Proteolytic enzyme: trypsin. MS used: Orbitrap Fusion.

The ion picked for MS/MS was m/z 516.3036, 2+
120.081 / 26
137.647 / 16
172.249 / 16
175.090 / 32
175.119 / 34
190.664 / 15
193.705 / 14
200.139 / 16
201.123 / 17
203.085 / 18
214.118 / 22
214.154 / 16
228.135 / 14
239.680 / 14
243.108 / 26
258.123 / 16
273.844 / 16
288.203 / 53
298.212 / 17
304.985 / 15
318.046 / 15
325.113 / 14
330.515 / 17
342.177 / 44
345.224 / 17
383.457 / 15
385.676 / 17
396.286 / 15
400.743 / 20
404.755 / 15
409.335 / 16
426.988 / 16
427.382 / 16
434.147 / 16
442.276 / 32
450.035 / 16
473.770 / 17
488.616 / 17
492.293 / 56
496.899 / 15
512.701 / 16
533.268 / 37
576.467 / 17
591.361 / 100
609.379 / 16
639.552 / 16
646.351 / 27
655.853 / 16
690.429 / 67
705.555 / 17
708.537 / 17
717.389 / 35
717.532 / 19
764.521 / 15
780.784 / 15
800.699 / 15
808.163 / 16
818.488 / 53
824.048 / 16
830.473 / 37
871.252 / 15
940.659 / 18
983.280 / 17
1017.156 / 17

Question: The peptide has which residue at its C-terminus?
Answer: Arginine, symbol R.

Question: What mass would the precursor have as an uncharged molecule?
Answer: Evaluating 2 × (m/z − 1.00728) gives 1030.593 Da.

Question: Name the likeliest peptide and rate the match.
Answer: VNQVVFIGR
How sure: very high

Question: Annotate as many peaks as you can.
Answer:
591.361	y_5+
690.429	y_6+
492.293	y_4+
818.488	y_7+
342.177	b_3+
175.119	y_1+
120.081	F immonium
214.118	b_2+
345.224	y_3+

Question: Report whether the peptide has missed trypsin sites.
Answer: No, none.

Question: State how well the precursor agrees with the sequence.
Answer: Compared with the calculated m/z (516.3035), the error amounts to +0.3 ppm.

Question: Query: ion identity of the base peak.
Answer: At m/z 591.361 the ion is y_5+, which denotes the last 5 residues (VFIGR), charge 1+.